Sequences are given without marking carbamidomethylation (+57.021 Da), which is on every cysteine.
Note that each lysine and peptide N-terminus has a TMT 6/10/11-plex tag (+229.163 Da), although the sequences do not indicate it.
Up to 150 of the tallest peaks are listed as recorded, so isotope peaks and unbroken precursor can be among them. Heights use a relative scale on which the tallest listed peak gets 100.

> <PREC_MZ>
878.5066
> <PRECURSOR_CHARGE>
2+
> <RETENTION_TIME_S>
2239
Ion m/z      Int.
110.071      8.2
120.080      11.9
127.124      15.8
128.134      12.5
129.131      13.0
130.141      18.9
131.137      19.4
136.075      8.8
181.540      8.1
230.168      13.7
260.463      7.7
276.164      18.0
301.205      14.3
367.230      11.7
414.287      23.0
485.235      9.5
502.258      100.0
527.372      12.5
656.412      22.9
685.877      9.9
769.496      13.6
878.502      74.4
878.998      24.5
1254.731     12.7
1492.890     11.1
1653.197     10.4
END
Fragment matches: [(276.164, "y2+ +TR"), (502.258, "y4+ +PE"), (301.205, "b1+ +A"), (414.287, "b2+ +L"), (527.372, "b3+ +I"), (656.412, "b4+ +E"), (769.496, "b5+ +I"), (1254.731, "b10+"), (485.235, "y4-NH3+"), (878.502, "precursor++"), (230.168, "intact tag"), (127.124, "tag reporter"), (128.134, "tag reporter"), (129.131, "tag reporter"), (130.141, "tag reporter"), (131.137, "tag reporter"), (878.998, "precursor++ 13C")]
Match: ALIEILGSLDPETR
Match probability: 0.99
Mods: only the fixed ones | Monoisotopic mass: 1754.9981 Da | Source protein: Hydroxyacylglutathione hydrolase, mitochondrial (HAGH, Q5ZI23) | Protein positions: 205-218 | Observed mass: 1754.999 Da

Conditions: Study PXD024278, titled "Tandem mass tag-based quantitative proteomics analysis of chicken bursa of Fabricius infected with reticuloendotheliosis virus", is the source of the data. Organism of origin: Gallus gallus. Conditions of this sample: strain: specific-pathogen-free chicken; material: bursa of Fabricius; fraction: 5. For digestion, trypsin was used. The instrument was Q Exactive Plus, and the fragmentation method was HCD.